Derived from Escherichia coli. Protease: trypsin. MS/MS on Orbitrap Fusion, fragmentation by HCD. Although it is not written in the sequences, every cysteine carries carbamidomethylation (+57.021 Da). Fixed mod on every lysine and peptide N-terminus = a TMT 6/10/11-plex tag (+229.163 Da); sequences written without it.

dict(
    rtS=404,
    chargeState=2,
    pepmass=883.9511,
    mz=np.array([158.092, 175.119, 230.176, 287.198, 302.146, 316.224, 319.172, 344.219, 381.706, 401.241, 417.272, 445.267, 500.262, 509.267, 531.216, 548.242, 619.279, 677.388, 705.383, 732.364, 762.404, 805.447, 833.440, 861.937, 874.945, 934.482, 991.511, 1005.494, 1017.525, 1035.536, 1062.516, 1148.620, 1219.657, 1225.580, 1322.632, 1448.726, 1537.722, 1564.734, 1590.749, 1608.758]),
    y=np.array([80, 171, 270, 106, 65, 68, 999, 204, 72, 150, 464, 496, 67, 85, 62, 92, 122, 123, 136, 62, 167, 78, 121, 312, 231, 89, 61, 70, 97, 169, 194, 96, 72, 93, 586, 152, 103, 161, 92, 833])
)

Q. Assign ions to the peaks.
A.
175.119 y1
319.172 y3
548.242 y6
619.279 y7
732.364 y8
1005.494 y11
1062.516 y12
1225.580 y13
1322.632 y14
445.267 b3
705.383 b5
762.404 b6
833.440 b7
934.482 b8
1035.536 b9
1148.620 b10
1219.657 b11
1448.726 b14
158.092 y1-NH3
302.146 y3-NH3
531.216 y6-NH3
1017.525 b9-H2O
874.945 parent-H2O^2

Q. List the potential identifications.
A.
1. GGTPYGATTIAGGDGSR, probability 99%